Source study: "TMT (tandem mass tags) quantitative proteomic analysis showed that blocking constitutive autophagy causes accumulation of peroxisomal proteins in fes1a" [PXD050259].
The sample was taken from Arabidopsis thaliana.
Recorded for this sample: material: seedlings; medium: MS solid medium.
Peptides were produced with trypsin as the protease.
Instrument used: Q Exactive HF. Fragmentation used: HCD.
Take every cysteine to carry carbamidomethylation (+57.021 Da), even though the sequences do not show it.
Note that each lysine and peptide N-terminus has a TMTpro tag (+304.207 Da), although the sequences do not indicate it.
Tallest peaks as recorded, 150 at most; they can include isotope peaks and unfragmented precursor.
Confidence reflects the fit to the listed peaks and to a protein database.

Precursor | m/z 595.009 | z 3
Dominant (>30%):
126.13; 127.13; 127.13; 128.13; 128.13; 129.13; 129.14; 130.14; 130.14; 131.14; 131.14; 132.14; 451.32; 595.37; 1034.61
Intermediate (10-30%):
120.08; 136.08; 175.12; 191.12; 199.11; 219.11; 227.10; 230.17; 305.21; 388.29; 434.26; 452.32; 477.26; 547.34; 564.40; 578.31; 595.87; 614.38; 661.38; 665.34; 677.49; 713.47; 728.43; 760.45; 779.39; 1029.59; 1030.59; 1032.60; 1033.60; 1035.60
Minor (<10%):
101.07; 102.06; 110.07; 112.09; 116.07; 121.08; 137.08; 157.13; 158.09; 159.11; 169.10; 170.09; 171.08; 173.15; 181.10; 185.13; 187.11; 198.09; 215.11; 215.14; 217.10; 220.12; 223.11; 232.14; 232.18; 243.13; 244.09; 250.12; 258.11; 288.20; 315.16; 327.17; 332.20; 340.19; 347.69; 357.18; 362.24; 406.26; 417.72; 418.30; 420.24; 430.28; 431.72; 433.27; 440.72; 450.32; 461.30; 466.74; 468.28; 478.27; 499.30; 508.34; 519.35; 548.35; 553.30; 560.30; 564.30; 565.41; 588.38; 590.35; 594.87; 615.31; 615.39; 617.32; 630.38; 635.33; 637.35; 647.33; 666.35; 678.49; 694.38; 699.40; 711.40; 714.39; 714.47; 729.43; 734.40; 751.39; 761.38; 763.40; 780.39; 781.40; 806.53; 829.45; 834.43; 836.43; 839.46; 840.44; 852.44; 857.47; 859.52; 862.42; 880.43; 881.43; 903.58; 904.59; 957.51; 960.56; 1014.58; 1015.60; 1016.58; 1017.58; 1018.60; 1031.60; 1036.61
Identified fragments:
y1	451.32
y2	564.40
y3	677.49
y4	806.53
y5	903.58
y10++	711.40
b1	362.24
b2	477.26
b3	578.31
b4	665.34
b5	779.39
b6	880.43
b3-H2O	560.30
b4-H2O	647.33
b5-H2O	761.38
b6-H2O	862.42
a4	637.35
a5	751.39
a6	852.44
int. PEL	340.19
imm(E)	102.06
whole tag	305.21
reporter ion	126.13
reporter ion	127.13
reporter ion	127.13
reporter ion	128.13
reporter ion	128.13
reporter ion	129.13
reporter ion	129.14
reporter ion	130.14
reporter ion	130.14
reporter ion	131.14
reporter ion	131.14
reporter ion	132.14
y1 13C	452.32
b2 13C	478.27
y2 13C	565.41
b4 13C	666.35
y3 13C	678.49
b5 13C	780.39
b6 13C	881.43
y5 13C	904.59
Top hit: GDTSNTPELLK
Confidence in the match: 0.99
Molecular formula: C65[13C]14H133N15[15N]4O26
Share of listed intensity explained: 61%
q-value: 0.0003